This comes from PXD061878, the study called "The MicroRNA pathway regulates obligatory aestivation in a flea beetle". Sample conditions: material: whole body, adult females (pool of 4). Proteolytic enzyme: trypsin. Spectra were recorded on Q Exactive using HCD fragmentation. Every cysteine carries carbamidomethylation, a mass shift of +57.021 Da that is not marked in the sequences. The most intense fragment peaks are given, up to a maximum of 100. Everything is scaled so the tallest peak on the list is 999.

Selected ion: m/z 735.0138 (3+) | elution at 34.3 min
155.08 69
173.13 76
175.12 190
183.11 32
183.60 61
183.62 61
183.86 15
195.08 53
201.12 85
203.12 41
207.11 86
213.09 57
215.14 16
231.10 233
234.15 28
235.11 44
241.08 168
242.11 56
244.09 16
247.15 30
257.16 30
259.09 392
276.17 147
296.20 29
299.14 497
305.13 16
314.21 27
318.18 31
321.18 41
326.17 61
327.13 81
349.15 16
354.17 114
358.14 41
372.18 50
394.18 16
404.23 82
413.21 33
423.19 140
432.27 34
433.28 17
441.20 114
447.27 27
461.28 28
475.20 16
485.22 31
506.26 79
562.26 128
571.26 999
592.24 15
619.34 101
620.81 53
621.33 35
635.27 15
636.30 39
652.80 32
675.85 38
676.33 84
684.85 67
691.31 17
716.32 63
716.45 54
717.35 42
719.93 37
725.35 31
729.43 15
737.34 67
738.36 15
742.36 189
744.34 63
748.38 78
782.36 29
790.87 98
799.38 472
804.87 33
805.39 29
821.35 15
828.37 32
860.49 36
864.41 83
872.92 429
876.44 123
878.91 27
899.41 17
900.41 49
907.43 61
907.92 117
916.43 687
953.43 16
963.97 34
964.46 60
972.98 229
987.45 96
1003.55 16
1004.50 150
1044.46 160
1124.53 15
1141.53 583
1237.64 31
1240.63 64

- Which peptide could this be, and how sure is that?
  EELSFNDQVHQQELTETR
Est. probability: 99%

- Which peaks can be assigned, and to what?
  175.12 [y1] | 276.17 [y2] | 506.26 [y4] | 619.34 [y5] | 748.38 [y6] | 876.44 [y7] | 1004.50 [y8] | 1240.63 [y10] | 620.81 [y10++] | 684.85 [y11++] | 742.36 [y12++] | 799.38 [y13++] | 872.92 [y14++] | 916.43 [y15++] | 972.98 [y16++] | 259.09 [b2] | 372.18 [b3] | 1124.53 [y9-NH3] | 675.85 [y11-H2O++] | 676.33 [y11-NH3++] | 790.87 [y13-NH3++] | 864.41 [y14-NH3++] | 907.43 [y15-H2O++] | 907.92 [y15-NH3++] | 963.97 [y16-H2O++] | 964.46 [y16-NH3++] | 241.08 [b2-H2O] | 354.17 [b3-H2O] | 441.20 [b4-H2O] | 1044.46 [b9-H2O] | 231.10 [a2] | 173.13 [internal LS-CO] | 183.11 [internal LS-H2O] | 201.12 [internal LS] | 207.11 [internal SF-CO] | 215.14 [internal LT] | 235.11 [internal SF] | 244.09 [internal DQ] | 349.15 [internal SFN]

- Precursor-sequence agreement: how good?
  Since the calculated m/z is 735.0136, the error works out to +0.3 ppm.